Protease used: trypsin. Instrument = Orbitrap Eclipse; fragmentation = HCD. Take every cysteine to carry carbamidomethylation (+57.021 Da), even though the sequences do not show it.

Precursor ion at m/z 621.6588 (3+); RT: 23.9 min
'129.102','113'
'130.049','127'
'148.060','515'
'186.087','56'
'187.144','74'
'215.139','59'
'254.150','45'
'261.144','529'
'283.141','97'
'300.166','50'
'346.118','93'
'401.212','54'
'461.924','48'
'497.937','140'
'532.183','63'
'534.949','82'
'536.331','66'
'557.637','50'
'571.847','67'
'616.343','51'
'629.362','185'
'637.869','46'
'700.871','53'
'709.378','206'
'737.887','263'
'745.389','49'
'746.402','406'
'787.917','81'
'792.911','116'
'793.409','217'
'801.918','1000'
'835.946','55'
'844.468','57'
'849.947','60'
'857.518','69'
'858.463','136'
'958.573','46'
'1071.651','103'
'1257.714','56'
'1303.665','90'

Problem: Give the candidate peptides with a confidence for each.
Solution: {"NGKTSKKITIADCGQLE": "99%"}

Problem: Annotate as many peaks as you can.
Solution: y1-H2O (130.05), y1 (148.06), int(GQ) (186.09), int(IT-CO) (187.14), int(IT) (215.14), y2 (261.14), b3-NH3 (283.14), b3 (300.17), int(CGQ) (346.12), b4 (401.21), b10^2+ (536.33), b11^2+ (571.85), b6 (616.34), b12^2+ (629.36), b13-NH3^2+ (700.87), b13^2+ (709.38), b14^2+ (737.89), b15-H2O^2+ (792.91), b15-NH3^2+ (793.41), b15^2+ (801.92), b16-NH3^2+ (849.95), b8 (857.52), b16^2+ (858.46), b9 (958.57), b10 (1071.65), b12 (1257.71)

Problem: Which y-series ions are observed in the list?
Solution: y1 and y2.

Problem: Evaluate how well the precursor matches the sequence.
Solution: The computed m/z is 621.6595; the error is therefore -1.2 ppm.

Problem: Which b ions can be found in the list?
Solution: b3, b4, b6, b8, b9, b10, b11, b12, b13, b14, b15 and b16.